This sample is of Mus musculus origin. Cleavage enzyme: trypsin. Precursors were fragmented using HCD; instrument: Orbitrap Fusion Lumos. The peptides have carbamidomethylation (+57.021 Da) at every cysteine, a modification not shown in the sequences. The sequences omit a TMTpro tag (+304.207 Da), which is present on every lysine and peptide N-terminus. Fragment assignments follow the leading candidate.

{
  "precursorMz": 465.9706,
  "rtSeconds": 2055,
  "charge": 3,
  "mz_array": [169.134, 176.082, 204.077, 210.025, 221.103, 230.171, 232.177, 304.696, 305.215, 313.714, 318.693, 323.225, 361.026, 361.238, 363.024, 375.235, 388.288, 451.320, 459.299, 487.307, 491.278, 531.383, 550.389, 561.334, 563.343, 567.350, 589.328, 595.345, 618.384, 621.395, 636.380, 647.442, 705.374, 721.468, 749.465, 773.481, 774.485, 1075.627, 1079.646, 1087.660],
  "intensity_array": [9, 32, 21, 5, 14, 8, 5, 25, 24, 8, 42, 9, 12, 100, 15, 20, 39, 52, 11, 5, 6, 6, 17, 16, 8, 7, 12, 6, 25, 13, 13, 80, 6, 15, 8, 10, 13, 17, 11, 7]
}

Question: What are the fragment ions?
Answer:
y1 +K	451.32
y2 +V	550.39
y3 +P	647.44
intact tag	305.22

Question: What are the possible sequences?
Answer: LMSLPVK
Match probability: 0.99